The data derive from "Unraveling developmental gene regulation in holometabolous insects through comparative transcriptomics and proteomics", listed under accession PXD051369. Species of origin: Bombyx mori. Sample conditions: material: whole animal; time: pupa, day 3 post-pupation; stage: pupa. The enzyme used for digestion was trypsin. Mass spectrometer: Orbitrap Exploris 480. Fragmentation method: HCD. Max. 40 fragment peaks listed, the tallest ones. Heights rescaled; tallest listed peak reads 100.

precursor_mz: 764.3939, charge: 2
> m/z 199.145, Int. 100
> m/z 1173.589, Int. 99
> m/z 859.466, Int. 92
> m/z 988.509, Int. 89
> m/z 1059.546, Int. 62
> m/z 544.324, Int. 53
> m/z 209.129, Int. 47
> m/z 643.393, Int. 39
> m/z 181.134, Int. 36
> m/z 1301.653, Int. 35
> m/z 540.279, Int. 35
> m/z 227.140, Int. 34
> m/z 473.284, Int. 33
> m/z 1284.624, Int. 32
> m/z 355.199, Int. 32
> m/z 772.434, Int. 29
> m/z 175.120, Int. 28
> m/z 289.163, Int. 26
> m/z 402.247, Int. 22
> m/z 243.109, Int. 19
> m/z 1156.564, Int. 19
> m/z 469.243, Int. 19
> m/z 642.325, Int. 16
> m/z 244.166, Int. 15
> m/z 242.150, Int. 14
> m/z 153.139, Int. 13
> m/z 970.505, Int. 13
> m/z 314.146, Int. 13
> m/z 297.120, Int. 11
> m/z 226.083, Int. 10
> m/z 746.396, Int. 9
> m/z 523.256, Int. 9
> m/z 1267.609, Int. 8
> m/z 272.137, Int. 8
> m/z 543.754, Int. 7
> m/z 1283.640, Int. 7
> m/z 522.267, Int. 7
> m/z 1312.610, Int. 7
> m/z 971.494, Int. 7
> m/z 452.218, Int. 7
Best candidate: (ac)-ALQNAESEVAALNR
ID confidence: 0.60
Precursor neutral mass: 1526.773 Da
Fragment annotation: y1 at 175.12; y2 at 289.16; y3 at 402.25; y4 at 473.28; y5 at 544.32; y6 at 643.39; y7 at 772.43; y8 at 859.47; y9 at 988.51; y10 at 1059.55; y11 at 1173.59; y12 at 1301.65; b2 at 227.14; b3 at 355.20; b4 at 469.24; b5 at 540.28; y2-NH3 at 272.14; y9-H2O at 970.51; y11-NH3 at 1156.56; y12-H2O at 1283.64; y12-NH3 at 1284.62; y12-H2O(2+) at 642.33; b2-H2O at 209.13; b4-NH3 at 452.22; b5-H2O at 522.27; b5-NH3 at 523.26; a2 at 199.15; internal-LQ at 242.15; internal-QN at 243.11; internal-QNA at 314.15